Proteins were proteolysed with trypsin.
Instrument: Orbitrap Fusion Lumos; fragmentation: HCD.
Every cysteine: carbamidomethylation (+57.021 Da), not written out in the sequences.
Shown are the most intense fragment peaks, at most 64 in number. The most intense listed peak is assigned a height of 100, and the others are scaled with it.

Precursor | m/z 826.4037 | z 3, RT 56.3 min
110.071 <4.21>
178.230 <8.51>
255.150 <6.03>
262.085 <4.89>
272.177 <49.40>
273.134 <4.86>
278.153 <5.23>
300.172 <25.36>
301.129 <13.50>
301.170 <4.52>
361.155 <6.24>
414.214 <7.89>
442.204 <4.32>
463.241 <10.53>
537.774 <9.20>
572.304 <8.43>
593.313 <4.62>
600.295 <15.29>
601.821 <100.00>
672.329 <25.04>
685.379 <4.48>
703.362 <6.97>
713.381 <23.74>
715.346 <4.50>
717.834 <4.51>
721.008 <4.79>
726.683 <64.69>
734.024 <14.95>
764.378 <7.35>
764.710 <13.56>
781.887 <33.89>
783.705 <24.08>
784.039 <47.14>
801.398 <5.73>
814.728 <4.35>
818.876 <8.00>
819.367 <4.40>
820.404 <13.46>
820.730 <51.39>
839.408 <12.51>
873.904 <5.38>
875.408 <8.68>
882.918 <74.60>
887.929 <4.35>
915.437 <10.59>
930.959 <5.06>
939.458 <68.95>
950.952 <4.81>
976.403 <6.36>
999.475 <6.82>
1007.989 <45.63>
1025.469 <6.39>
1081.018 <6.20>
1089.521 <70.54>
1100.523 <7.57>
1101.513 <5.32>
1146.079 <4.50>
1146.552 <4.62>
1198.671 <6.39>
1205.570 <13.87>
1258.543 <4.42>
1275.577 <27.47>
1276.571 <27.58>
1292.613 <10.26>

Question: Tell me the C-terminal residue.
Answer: The residue is lysine (K).

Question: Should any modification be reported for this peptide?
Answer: No, none.

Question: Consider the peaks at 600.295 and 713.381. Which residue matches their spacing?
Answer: Between the peaks lies a gap of 113.086, matching leucine or isoleucine (L/I), for which the residue mass is 113.084.

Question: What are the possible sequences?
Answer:
  WIYHLSDGSTDLRTEGRPDMK (near certain, 99%)

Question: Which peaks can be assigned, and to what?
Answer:
y10 2+ 601.82
y16 2+ 882.92
y19 2+ 1089.52
y17 2+ 939.46
y19 3+ 726.68
precursor-NH3 3+ 820.73
a2 272.18
y18 2+ 1007.99
y14 2+ 781.89
b11 isotope 1276.57
b11 1275.58
b2 300.17
y18 3+ 672.33
b5 713.38
b4 600.30
int YH 301.13
precursor-H2O 3+ 820.40
y15 2+ 839.41
b7 915.44
b3 463.24
a4 572.30
int IYH 414.21
b19 2+ 1100.52
b13-NH3 2+ 764.38
y6 703.36
y18-NH3 2+ 999.48
y19-NH3 2+ 1081.02
y16-H2O 2+ 873.90
y2 278.15
y17-NH3 2+ 930.96
int YH-CO 273.13
y10-NH3 2+ 593.31
y20 2+ 1146.08
b15 2+ 887.93
imm(H) 110.07